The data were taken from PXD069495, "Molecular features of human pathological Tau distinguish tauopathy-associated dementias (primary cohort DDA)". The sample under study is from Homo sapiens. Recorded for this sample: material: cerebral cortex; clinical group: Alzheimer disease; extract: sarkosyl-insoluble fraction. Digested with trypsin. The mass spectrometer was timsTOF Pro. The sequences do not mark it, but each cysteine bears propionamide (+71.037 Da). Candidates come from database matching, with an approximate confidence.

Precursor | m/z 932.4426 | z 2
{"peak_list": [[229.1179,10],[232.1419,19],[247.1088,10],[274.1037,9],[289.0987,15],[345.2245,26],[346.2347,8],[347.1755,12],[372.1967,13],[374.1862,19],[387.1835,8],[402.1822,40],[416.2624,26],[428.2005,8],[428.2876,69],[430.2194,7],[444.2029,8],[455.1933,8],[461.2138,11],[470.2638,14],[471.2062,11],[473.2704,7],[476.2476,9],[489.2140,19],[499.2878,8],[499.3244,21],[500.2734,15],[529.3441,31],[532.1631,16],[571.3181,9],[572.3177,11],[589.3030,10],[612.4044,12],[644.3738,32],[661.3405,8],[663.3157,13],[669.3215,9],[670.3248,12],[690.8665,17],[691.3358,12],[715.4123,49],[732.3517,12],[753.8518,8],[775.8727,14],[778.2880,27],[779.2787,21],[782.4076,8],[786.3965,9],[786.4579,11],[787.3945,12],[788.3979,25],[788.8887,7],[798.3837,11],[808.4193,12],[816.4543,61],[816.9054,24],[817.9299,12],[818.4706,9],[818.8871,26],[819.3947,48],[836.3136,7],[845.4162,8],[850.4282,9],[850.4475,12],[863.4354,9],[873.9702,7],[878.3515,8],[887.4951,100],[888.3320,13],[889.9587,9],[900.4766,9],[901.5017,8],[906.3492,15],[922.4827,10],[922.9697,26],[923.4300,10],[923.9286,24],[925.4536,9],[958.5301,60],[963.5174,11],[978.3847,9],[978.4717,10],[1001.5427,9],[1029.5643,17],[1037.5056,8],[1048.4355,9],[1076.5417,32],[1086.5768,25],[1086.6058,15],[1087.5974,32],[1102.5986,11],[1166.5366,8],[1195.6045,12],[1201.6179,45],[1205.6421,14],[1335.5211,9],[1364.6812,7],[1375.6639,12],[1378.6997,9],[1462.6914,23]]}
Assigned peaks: 232.14 (y2 +GR), 345.22 (y3 +L), 416.26 (y4 +A), 529.34 (y5 +L), 644.37 (y6 +D), 715.41 (y7 +A), 816.45 (y8 +T), 887.50 (y9 +A), 958.53 (y10 +A), 1029.56 (y11 +A), 1086.58 (y12 +G), 1201.62 (y13 +N[Deamidated]), 1375.66 (y14 +C), 1462.69 (y15 +S), 788.40 (y16²⁺ +L), 816.91 (y17²⁺ +G), 845.42 (y18²⁺ +G), 289.10 (b3 +CGG), 402.18 (b4 +L), 489.21 (b5 +S), 778.29 (b7 +CN[Deamidated]), 906.35 (b9 +GA), 1048.44 (b11 +AA), 1335.52 (b14 +TAD), 471.21 (b5-H2O), 888.33 (b9-H2O), 374.19 (a4), 878.35 (a9), 923.43 (p-H2O²⁺), 923.93 (p-NH3²⁺), 229.12 (DL internal)
Proposed sequence: CGGLSCN[Deamidated]GAAATADLALGR, secure
Mods: deamidation on N7 | Molecular formula: C74H126N24O28S2 | Theoretical neutral mass: 1862.8615 Da | Error: +4.9 ppm | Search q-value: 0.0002